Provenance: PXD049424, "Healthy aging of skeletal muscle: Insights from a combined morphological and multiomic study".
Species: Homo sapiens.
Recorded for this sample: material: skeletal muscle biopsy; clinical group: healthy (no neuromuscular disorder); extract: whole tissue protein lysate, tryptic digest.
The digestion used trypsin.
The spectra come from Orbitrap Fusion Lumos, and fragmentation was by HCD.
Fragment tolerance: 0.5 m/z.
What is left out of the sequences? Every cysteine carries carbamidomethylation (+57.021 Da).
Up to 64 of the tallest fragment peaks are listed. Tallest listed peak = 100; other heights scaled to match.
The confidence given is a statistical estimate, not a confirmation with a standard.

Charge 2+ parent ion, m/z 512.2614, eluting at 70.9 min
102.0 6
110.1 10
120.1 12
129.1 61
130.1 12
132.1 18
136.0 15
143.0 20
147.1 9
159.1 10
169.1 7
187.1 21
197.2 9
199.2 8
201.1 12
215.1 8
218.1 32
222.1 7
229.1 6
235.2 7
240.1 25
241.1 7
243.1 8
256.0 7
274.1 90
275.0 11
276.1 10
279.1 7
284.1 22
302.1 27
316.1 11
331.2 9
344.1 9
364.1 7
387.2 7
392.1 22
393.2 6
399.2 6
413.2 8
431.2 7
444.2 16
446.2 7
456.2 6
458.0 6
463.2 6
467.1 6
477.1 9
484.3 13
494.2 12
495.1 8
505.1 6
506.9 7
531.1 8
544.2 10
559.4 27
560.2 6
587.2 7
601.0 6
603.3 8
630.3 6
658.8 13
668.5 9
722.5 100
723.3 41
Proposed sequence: DWYDLIAK (prob. 99%)
Mods: none | Precursor mass error: +0.9 ppm | Cleavages seen: 6 of 7 | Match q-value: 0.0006 | Observed mass: 1022.508 Da | Order taken from the database: D1-W2
Ion assignments: 129.1 y1-H2O, 136.0 imm. Y, 147.1 y1, 159.1 imm. W, 201.1 y2-NH3, 218.1 y2, 274.1 a2, 284.1 b2-H2O, 302.1 b2, 331.2 y3, 444.2 y4, 559.4 y5, 560.2 y5+i, 722.5 y6, 723.3 y6+i